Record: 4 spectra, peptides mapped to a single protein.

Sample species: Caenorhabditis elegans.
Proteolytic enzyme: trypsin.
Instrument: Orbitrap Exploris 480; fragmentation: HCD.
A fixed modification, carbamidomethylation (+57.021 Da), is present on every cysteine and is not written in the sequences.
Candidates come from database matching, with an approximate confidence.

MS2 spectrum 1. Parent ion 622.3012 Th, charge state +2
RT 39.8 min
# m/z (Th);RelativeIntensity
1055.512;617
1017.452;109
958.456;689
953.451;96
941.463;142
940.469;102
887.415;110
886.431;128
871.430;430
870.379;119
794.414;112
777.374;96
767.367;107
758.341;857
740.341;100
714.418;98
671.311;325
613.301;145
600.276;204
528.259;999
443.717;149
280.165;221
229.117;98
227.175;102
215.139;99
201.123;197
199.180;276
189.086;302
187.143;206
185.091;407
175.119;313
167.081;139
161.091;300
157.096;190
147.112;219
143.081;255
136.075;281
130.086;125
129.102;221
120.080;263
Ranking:
1. STPSLSAFYDR, probability 99%
Peak labels:
528.26 y9 2+
758.34 y6
958.46 y8
1055.51 y9
871.43 y7
185.09 int(PS)
671.31 y5
175.12 y1
189.09 b2
161.09 a2
136.08 Y immonium
120.08 F immonium
600.28 y4
201.12 int(SL)
157.10 int(PS-CO)
613.30 precursor-H2O 2+
167.08 int(PS-H2O)
740.34 y6-H2O

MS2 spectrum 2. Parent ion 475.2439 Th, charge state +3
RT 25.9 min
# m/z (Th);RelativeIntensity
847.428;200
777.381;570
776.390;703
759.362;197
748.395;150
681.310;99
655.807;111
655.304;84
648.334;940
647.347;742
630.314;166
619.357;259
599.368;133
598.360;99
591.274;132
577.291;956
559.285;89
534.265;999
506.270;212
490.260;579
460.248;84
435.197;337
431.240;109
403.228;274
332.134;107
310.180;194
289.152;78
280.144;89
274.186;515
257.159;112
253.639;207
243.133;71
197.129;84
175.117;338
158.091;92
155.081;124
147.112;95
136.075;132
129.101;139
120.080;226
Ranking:
1. YRDVLEASSEVR, probability 99%
Peak labels:
534.27 b4
577.29 y5
648.33 y6
647.35 b5
776.39 b6
490.26 y4
274.19 y2
175.12 y1
435.20 b3
403.23 y3
619.36 a5
506.27 a4
847.43 b7
759.36 b6-NH3
748.40 a6
136.08 Y immonium
257.16 y2-NH3
158.09 y1-NH3
559.29 y5-H2O
280.14 y5-H2O 2+
289.15 y5 2+
243.13 int(LE)

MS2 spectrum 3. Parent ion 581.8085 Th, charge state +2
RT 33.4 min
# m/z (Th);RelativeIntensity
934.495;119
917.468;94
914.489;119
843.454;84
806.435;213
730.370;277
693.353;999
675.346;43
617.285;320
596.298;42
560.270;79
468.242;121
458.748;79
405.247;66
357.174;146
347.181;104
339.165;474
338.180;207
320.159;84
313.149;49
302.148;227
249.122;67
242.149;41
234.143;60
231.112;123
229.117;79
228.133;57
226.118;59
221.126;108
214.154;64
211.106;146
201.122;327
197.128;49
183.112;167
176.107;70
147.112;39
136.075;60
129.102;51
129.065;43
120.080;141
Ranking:
1. EVQLPQSFSK, probability 99%
Peak labels:
693.35 y6
339.17 b3-H2O
201.12 a2
806.44 y7
357.17 b3
211.11 b2-H2O
120.08 F immonium
468.24 y4
934.50 y8
347.18 y6 2+
917.47 y8-NH3
458.75 y8-H2O 2+
229.12 b2
214.15 int(QL-CO)
234.14 y2
226.12 int(PQ)
228.13 int(VQ)
129.10 y1-H2O
313.15 int(PQS)
675.35 y6-H2O
596.30 y5
242.15 int(QL)
147.11 y1

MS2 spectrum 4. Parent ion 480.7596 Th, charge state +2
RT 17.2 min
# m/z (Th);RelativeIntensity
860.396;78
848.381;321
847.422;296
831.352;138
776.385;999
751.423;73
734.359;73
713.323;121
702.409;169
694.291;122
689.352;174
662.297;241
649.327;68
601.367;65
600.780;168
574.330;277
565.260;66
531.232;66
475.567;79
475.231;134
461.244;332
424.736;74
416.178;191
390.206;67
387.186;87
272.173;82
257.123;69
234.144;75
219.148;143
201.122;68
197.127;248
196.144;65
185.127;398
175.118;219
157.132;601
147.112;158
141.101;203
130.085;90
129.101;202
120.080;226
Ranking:
1. LASDIANTR, probability 99%
Peak labels:
776.39 y7
157.13 a2
185.13 b2
461.24 y4
847.42 y8
574.33 y5
175.12 y1
689.35 y6
387.19 b4
390.21 y3

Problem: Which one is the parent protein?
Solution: Conserved oligomeric Golgi complex subunit 1 (cogc-1, G5EE66).

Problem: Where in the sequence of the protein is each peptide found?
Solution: YRDVLEASSEVR (41-52), LASDIANTR (61-69), EVQLPQSFSK (706-715), STPSLSAFYDR (766-776).

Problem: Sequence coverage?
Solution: A total of 42 of 787 residues (5%).